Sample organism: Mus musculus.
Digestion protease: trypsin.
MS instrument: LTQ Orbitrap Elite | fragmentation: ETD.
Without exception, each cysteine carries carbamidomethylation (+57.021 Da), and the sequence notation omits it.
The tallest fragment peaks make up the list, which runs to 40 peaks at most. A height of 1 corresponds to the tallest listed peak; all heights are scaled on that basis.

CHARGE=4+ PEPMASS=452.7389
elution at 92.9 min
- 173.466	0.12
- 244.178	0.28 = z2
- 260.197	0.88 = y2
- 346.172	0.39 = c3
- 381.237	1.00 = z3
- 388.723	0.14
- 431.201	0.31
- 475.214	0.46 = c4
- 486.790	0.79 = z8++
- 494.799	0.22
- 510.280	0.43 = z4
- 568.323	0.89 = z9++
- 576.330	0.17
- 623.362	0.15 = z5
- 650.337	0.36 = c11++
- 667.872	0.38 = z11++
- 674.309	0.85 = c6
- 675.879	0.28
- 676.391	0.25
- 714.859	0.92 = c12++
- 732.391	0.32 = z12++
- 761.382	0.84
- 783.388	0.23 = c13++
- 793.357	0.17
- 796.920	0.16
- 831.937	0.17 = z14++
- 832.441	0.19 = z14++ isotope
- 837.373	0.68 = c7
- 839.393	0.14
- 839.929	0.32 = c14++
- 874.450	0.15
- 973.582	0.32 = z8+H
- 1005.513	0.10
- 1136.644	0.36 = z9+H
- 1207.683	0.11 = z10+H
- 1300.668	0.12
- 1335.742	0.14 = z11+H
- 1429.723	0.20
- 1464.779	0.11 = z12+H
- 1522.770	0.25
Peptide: EAQEQAYLVHIEHLK
Confidence in the match: near certain
Mods: none
Elemental formula: C81H126N22O25
Calculated mass: 1806.9264 Da
Matched intensity: 75%
Bonds covered: 10 of 14
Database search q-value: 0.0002
From protein: Mutated in colorectal cancers (Mcc, E9PWI3)
Residues: 829-843
Protein's organism: Mus musculus
Precursor neutral mass: 1806.926 Da